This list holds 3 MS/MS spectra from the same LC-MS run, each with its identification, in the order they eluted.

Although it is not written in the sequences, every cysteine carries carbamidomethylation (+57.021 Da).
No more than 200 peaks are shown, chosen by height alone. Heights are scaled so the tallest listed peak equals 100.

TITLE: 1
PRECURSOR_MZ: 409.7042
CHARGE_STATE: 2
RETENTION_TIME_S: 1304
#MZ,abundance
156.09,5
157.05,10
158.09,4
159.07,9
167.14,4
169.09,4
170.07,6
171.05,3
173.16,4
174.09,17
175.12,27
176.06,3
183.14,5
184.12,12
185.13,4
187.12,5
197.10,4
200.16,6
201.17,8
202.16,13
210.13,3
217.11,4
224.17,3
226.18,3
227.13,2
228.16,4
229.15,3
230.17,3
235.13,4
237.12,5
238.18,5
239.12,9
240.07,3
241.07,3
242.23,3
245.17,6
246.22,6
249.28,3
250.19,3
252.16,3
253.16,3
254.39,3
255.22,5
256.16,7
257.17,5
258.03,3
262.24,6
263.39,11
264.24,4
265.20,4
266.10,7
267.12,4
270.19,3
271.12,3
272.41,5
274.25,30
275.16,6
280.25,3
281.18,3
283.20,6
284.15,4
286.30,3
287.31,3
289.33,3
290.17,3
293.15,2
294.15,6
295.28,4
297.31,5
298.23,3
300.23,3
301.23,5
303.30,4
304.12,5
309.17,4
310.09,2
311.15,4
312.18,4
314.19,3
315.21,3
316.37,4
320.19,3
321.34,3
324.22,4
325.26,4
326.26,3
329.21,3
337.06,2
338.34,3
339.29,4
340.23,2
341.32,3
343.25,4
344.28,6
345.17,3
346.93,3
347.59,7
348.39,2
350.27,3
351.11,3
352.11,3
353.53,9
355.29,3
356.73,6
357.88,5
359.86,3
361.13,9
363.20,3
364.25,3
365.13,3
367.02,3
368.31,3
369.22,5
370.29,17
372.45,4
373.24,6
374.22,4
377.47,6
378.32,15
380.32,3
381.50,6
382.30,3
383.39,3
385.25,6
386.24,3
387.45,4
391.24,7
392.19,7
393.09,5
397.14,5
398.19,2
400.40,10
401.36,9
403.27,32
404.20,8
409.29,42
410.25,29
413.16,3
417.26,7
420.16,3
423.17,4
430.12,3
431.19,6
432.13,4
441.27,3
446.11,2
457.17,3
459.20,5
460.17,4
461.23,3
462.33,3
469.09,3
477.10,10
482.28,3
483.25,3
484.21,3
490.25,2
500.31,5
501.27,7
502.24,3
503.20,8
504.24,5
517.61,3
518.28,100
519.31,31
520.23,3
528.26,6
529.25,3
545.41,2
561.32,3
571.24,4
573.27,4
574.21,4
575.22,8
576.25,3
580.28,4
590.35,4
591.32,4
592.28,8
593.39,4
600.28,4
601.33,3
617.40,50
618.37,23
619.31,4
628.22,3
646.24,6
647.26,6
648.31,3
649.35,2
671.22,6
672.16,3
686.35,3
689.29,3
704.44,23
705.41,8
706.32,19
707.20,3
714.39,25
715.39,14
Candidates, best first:
#1 NSVDEVR (confidence 98%)
Mods: none | Bond coverage: 6 of 6 | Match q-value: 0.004 | Order not shown by the fragments: none
Assignments:
174.09 a2
175.12 y1
184.12 b2-H2O
202.16 b2
274.25 y2
301.23 b3
403.27 y3
404.20 y3 13C
518.28 y4
519.31 y4 13C
617.40 y5
618.37 y5 13C
704.44 y6
705.41 y6 13C

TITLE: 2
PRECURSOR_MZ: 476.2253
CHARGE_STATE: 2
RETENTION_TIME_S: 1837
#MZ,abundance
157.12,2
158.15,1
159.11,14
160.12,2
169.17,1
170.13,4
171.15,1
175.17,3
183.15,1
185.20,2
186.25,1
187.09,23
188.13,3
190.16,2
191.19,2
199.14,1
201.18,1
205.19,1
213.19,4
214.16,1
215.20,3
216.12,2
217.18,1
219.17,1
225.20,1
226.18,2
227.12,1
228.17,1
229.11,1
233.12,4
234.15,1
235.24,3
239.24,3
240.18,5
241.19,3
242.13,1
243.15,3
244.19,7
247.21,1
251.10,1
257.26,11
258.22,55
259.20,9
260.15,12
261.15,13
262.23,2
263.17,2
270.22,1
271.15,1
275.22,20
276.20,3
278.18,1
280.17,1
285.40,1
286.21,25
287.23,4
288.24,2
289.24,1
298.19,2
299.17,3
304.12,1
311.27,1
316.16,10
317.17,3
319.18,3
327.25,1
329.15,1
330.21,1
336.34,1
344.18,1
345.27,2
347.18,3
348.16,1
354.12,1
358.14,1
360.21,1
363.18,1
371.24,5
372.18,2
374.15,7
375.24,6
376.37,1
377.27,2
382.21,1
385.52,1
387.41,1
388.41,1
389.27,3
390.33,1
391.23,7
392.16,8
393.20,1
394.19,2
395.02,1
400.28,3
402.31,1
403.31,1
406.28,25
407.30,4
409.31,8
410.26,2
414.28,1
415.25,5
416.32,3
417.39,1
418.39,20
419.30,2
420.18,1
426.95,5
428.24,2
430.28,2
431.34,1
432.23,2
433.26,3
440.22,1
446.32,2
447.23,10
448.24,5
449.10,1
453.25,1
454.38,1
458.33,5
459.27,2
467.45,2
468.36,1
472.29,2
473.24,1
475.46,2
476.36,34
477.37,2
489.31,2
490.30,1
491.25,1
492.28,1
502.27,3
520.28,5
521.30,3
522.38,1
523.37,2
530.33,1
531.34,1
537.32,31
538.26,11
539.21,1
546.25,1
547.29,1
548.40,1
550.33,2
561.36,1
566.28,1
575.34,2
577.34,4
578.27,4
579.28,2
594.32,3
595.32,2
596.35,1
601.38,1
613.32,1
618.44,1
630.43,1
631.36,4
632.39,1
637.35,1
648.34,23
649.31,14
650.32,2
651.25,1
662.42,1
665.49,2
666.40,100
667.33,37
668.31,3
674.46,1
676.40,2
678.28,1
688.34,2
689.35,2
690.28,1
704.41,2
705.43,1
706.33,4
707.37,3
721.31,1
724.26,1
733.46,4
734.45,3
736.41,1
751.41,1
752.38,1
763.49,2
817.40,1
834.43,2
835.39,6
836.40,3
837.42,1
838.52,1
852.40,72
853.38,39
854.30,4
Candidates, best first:
#1 VWEMMQK (confidence 85%)
Mods: none | Bond coverage: 5 of 6 | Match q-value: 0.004 | Order not shown by the fragments: Q6-K7
Assignments:
159.11 W immonium
257.26 y2-H2O
258.22 a2
275.22 y2
286.21 b2
389.27 y3-NH3
406.28 y3
407.30 y3 13C
415.25 b3
520.28 y4-NH3
537.32 y4
538.26 y4 13C
648.34 y5-H2O
666.40 y5
667.33 y5 13C
835.39 y6-NH3
836.40 y6-NH3 13C
852.40 y6
853.38 y6 13C

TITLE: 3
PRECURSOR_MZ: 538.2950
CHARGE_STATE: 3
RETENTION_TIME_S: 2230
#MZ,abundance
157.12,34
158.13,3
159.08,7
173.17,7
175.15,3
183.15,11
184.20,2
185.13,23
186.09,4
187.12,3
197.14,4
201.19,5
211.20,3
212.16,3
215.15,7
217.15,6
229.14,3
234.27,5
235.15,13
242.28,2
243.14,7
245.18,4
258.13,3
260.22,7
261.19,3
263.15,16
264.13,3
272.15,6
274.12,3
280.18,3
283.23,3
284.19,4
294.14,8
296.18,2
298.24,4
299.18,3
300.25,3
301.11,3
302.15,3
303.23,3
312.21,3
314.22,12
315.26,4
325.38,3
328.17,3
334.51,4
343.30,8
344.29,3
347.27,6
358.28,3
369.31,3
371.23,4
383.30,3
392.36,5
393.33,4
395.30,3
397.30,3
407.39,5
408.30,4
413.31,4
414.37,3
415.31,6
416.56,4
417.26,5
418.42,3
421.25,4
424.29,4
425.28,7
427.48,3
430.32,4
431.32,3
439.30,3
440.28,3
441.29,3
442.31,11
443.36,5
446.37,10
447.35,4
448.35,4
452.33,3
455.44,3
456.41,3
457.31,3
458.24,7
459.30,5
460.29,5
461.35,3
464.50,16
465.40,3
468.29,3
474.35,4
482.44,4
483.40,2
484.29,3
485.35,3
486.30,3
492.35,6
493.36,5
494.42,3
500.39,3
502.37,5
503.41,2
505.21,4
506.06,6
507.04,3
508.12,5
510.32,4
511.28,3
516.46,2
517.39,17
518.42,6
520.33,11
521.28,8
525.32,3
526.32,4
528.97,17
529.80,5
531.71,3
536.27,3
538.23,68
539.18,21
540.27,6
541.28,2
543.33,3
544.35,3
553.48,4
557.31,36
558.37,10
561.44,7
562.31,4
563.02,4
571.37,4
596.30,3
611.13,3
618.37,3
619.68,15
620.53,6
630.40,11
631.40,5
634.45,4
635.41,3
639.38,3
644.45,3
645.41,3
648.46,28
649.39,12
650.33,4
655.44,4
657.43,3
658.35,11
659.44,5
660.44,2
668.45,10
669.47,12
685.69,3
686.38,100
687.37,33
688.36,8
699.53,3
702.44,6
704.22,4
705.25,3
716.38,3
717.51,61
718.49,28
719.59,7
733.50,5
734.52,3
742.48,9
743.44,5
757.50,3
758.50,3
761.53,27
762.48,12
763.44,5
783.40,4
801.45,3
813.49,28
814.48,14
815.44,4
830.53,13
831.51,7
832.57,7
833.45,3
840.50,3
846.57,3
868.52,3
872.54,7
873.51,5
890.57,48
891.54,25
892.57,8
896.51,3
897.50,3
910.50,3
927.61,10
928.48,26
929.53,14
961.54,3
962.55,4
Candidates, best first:
#1 RGEVDEPISIAWLK (confidence 98%)
Mods: none | Bond coverage: 10 of 13 | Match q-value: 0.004 | Order not shown by the fragments: R1-E3, L13-K14
Assignments:
260.22 y2
343.30 b3
442.31 b4
446.37 y3
447.35 y3 13C
464.50 y8++
517.39 y4
518.42 y4 13C
528.97 y9++
557.31 b5
558.37 b5 13C
630.40 y5
631.40 y5 13C
658.35 a6
668.45 b12-H2O++ or b6-H2O
686.38 b6
687.37 b6 13C
717.51 y6
718.49 y6 13C
783.40 b7
830.53 y7
831.51 y7 13C
896.51 b8
927.61 y8

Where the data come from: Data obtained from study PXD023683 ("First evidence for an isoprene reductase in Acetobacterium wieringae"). The sample: organism: enrichment culture (Acetobacterium wieringae and Comamonas sp.); material: cells; medium: H2/bicarbonate minimal medium; treatment: isoprene; time: 10 days. Proteins were subjected to digestion with trypsin. Instrument used: Orbitrap Fusion Lumos. Fragmentation used: HCD. Fragment tolerance: 0.5 m/z.